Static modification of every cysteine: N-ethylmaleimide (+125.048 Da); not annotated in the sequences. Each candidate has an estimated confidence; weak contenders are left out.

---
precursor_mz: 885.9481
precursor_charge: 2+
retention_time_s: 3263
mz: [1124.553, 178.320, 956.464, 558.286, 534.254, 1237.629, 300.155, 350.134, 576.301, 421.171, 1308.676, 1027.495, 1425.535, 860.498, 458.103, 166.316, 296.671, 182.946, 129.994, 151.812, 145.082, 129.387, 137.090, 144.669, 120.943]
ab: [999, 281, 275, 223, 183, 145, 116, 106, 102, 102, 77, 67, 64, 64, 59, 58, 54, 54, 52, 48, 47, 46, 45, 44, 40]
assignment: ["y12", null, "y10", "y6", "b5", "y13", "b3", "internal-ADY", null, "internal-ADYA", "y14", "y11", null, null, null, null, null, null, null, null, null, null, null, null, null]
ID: LADYALPAPATEPAGGEK (0.90)
Modified residues: none
Matched intensity: 68%
From protein: Uncharacterized protein (FGENESH: predicted gene_5.228, A0A0K3CE23)
Residues: 718-735
Residues whose order the peaks leave open: L1-D3, P9-E12, P13-K18

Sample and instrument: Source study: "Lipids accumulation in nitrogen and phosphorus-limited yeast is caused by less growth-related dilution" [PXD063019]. Organisms in this study: Yarrowia lipolytica and Rhodotorula toruloides. Proteolytic enzyme: trypsin. Tandem mass spectra were obtained by HCD.